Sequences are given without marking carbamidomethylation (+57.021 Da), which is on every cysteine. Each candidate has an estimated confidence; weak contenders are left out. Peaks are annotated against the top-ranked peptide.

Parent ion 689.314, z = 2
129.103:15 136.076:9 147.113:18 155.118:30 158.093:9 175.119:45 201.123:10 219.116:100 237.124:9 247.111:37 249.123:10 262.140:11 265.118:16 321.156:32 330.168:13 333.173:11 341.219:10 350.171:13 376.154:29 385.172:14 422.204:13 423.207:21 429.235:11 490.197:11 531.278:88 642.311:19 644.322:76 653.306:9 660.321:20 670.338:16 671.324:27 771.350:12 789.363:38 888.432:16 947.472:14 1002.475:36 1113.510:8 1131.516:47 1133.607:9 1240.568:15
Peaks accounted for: 147.113 (y1 +K); 262.140 (y2 +D); 333.173 (y3 +A); 531.278 (y5 +PT); 660.321 (y6 +E); 789.363 (y7 +E); 888.432 (y8 +V); 1002.475 (y9 +N); 1131.516 (y10 +E); 247.111 (b2 +M(+15.99)V); 376.154 (b3 +E); 490.197 (b4 +N); 129.103 (y1-H2O); 642.311 (y6-H2O); 771.350 (y7-H2O); 1113.510 (y10-H2O); 219.116 (a2); 385.172 (internal PTAD)
Candidate: M(+15.99)VENVEEPTADK
Probability correct: 0.99
Runners-up: none
PTMs: oxidation on M1
Theoretical neutral mass: 1376.6130 Da
Organism: Trypanosoma brucei
Residues the ladder does not order: M1-V2, P8-T9

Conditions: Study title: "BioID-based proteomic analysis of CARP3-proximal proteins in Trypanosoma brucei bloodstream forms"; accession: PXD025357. Biological source: Trypanosoma brucei. Experimental condition: material: cells; time: bloodstream form. Proteolysis: trypsin. Acquisition was done on Q Exactive. Note that fragments of known charge are reported as if singly charged.